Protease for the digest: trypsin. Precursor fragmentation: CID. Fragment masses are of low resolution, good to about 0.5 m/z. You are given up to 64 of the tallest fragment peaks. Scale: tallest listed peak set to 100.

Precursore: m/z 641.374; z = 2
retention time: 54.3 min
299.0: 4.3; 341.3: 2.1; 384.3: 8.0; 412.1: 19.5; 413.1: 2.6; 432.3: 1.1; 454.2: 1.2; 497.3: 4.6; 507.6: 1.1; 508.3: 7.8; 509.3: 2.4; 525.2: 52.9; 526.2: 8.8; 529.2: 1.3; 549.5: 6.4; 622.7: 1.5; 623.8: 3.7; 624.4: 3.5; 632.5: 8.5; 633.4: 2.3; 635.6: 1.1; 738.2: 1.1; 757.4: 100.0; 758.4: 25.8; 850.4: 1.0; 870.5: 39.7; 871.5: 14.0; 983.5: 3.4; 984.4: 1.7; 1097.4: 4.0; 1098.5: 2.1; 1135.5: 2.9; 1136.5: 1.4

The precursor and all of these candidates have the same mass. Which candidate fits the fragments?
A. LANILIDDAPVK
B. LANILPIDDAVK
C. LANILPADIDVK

Answer: B

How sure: 0.99
Annotation: 299.0 is b3 | 384.3 is a4 | 412.1 is b4 | 413.1 is b4 13C | 497.3 is a5 | 508.3 is b5-NH3 | 509.3 is b5-NH3 13C | 525.2 is b5 | 526.2 is b5 13C | 549.5 is y10^2 | 632.5 is precursor-H2O^2 | 757.4 is y7 | 758.4 is y7 13C | 850.4 is b8 | 870.5 is y8 | 871.5 is y8 13C | 983.5 is y9 | 984.4 is y9 13C | 1097.4 is y10 | 1098.5 is y10 13C | 1135.5 is b11 | 1136.5 is b11 13C